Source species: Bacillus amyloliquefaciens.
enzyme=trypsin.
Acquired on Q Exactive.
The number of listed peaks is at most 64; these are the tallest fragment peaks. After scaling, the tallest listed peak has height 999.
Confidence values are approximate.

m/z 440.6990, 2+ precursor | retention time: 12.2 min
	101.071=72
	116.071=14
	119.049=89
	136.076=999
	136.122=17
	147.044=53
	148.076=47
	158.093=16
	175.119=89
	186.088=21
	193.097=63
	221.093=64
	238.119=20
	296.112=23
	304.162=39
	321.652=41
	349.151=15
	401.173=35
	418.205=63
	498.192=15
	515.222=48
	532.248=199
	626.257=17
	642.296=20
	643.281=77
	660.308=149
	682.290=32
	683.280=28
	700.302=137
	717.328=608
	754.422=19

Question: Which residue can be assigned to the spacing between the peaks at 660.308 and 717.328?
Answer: Peak-to-peak difference 57.020; matches glycine (G), residue mass 57.021.

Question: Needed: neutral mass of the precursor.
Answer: Using (m/z − 1.00728) × 2, the mass is 879.383 Da.

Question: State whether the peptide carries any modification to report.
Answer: No, nothing to report.

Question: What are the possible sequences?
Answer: YGQNNER 99%

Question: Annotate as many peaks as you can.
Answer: 175.119 -> y1+, 304.162 -> y2+, 418.205 -> y3+, 532.248 -> y4+, 660.308 -> y5+, 717.328 -> y6+, 221.093 -> b2+, 349.151 -> b3+, 158.093 -> y1-NH3+, 515.222 -> y4-NH3+, 642.296 -> y5-H2O+, 643.281 -> y5-NH3+, 321.652 -> y5-H2O++, 700.302 -> y6-NH3+, 193.097 -> a2+, 186.088 -> int. GQ, 101.071 -> immonium Q, 136.076 -> immonium Y

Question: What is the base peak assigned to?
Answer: Assignment for m/z 136.076: immonium Y, i.e. the immonium ion of tyrosine.